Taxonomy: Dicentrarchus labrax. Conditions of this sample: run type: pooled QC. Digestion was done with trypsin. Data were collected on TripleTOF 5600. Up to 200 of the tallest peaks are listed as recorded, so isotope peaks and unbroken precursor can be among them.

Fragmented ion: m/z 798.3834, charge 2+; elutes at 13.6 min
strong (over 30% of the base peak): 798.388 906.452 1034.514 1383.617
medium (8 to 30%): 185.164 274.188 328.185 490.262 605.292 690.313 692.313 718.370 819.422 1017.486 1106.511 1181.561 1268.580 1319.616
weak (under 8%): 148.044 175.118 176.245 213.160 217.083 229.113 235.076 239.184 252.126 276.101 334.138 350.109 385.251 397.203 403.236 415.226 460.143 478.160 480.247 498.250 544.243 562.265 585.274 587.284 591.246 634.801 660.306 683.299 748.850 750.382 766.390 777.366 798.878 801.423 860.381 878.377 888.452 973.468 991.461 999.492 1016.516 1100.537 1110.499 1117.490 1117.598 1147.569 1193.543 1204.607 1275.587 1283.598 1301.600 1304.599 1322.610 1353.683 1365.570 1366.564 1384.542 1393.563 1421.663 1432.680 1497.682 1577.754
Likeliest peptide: VIDSM(ox)QSTLDSEVR, probability 99%
Monoisotopic mass: 1594.7509 Da
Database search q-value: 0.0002
Interpreted peaks: 798.388 -> precursor^2, 1383.617 -> y12, 906.452 -> y8, 1034.514 -> y9, 819.422 -> y7, 605.292 -> y5, 490.262 -> y4, 1319.616 -> y12-CH4SO, 718.370 -> y6, 1268.580 -> y11, 1181.561 -> y10, 1017.486 -> y9-NH3, 328.185 -> b3, 274.188 -> y2, 1106.511 -> b10, 692.313 -> y12^2, 690.313 -> b6, 185.164 -> a2, 683.299 -> y12-H2O^2, 213.160 -> b2, 415.226 -> b4, 562.265 -> b5, 1365.570 -> y12-H2O, 403.236 -> y3, 478.160 -> int. DSM(ox)Q, 766.390 -> precursor-CH4SO^2, 888.452 -> y8-H2O, 1421.663 -> b13, 1016.516 -> y9-H2O, 634.801 -> y11^2, 801.423 -> y7-H2O, 860.381 -> b8-H2O, 991.461 -> b9, 544.243 -> b5-H2O, 748.850 -> y13^2, 397.203 -> b4-H2O, 878.377 -> b8, 175.118 -> y1, 276.101 -> int. M(ox)Q, 587.284 -> y5-H2O, 660.306 -> y12-CH4SO^2, 973.468 -> b9-H2O, 1366.564 -> y12-H2O 13C, 1193.543 -> b11, 217.083 -> int. SE, 235.076 -> int. SM(ox)